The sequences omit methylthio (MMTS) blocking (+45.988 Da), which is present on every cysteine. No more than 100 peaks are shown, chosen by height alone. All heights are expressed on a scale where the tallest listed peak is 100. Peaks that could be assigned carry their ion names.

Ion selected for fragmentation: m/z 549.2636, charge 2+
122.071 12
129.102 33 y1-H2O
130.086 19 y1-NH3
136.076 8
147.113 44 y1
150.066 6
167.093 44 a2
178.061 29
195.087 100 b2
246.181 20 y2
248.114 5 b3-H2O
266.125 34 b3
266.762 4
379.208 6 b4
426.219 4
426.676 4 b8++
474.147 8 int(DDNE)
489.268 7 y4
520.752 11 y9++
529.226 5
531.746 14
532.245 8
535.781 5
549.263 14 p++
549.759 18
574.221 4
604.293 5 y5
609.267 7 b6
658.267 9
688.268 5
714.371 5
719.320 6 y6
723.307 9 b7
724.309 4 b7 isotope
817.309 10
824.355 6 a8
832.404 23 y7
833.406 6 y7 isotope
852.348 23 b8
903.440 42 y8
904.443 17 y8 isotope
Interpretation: GHALDDNEVK - 99%
Mods: none; Intensity explained: 77%; Cleavage: one end was not made by the enzyme; Order not fixed by the main ion series: none

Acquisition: The sample was taken from Marchantia polymorpha. Protein digestion was performed with trypsin. Fragmentation by HCD; spectra measured on Orbitrap Exploris 480.